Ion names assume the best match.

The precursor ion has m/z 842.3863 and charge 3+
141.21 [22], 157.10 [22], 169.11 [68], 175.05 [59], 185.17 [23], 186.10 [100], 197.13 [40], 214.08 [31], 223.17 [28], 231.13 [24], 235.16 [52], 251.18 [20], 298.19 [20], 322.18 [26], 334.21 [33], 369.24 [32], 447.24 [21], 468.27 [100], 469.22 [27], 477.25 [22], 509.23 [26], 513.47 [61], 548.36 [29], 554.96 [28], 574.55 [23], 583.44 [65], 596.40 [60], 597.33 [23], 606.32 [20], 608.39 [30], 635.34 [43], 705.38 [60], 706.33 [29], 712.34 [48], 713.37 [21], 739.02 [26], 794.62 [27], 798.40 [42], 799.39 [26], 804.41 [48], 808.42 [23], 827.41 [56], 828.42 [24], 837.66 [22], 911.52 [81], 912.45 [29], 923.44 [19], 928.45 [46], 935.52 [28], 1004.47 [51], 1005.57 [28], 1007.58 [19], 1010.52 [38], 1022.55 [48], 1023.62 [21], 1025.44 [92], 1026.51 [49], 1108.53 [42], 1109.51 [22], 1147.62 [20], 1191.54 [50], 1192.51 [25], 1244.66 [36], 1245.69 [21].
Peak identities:
175.05 → y1
369.24 → y3
185.17 → y3++
468.27 → y4
583.44 → y5
712.34 → y6
827.41 → y7
928.45 → y8
1025.44 → y9
513.47 → y9++
574.55 → y15+++
197.13 → b2
334.21 → b3
447.24 → b4
705.38 → b6
804.41 → b7
935.52 → b8
1022.55 → b9
1108.53 → y10-H3PO4
554.96 → y10-H3PO4++
1004.47 → b9-H2O
923.44 → b17-H3PO4++
169.11 → a2
548.36 → a5
469.22 → y4 iso1
706.33 → b6 iso1
713.37 → y6 iso1
828.42 → y7 iso1
1005.57 → b9-H2O iso1
1023.62 → b9 iso1
1026.51 → y9 iso1
1109.51 → y10-H3PO4 iso1
Assignment: VPHLEEVMSPVTT(+79.97)PTDEDVGHR
Probability correct: 0.90
Also possible: VPHLEEVMSPVT(+79.97)TPTDEDVGHR (0.10)
Same sequence; the site is what is uncertain.
Formula: C104H166N29O40PS
Mass error: +2.6 ppm
Explained intensity: 56%
Backbone bonds with an ion: 15 of 21
Protein's organism: Mus musculus

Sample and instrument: Organism(s): Mus musculus. Acquired on Orbitrap Fusion Lumos. Expect fragment mass errors of up to 0.5 m/z.